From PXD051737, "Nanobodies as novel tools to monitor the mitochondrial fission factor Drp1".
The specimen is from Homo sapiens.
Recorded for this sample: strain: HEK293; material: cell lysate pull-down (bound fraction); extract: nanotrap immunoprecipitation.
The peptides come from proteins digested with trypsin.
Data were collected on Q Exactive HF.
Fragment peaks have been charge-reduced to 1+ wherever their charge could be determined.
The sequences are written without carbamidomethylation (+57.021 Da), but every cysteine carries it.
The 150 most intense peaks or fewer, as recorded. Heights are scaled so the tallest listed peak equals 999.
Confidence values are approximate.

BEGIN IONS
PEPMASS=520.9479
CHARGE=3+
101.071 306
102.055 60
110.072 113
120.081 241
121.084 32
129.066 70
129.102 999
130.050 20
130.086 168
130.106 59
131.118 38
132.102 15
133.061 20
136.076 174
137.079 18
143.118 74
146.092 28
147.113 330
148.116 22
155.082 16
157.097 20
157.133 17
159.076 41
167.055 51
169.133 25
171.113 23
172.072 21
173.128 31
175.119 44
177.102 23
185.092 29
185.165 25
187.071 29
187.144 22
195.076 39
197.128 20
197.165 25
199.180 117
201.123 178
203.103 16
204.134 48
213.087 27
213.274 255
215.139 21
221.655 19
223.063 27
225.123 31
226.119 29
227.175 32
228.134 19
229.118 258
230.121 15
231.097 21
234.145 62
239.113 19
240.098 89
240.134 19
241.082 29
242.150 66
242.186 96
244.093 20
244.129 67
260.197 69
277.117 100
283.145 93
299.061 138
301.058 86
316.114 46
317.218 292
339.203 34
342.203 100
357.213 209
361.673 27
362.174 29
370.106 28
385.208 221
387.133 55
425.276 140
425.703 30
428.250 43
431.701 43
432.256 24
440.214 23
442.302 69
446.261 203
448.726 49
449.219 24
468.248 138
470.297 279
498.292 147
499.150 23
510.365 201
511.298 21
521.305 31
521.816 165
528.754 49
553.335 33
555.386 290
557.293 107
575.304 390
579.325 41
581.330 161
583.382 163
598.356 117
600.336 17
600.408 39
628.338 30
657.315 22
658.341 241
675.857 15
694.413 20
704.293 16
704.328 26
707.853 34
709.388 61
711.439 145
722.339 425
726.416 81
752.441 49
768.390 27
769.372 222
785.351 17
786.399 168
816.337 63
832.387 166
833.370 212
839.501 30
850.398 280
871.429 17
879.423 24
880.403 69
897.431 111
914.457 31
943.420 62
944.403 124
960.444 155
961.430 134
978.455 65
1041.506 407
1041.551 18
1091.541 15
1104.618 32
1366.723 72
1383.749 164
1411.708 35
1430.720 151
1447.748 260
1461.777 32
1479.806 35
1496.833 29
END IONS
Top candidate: IKDLLQQM[Oxidation]EEGLK
ID confidence: 0.99
Monoisotopic mass: 1559.8229 Da
From protein: LanC-like protein 2 (LANCL2, Q9NS86)
Location: 81-93
Taxon: Homo sapiens
Observed mass: 1559.822 Da
Assigned peaks: imm. Q = 101.071; imm. E = 102.055; y1-H2O = 129.102; y1-NH3 = 130.086; y1-H2O iso1 = 130.106; y1 = 147.113; y1 iso1 = 148.116; b2 = 242.186; y2 = 260.197; internal-EEG = 316.114; y3 = 317.218; b3-H2O = 339.203; internal-DLL = 342.203; b3 = 357.213; y6²⁺ = 361.673; y7²⁺ = 425.703; y4-H2O = 428.250; a4 = 442.302; y4 = 446.261; b4 = 470.297; a5 = 555.386; y5-H2O = 557.293; y5 = 575.304; b5 = 583.382; y6-CH4SO = 658.341; b6-NH3 = 694.413; y6-H2O = 704.328; b6 = 711.439; y6 = 722.339; y7-CH4SO = 786.399; y7-H2O = 832.387; y7-NH3 = 833.370; b7 = 839.501; y7 = 850.398; y8-CH4SO = 914.457; y8-H2O = 960.444; y8-NH3 = 961.430; y8 = 978.455; y9 = 1091.541; y12-CH4SO = 1383.749; y12-NH3 = 1430.720; y12 = 1447.748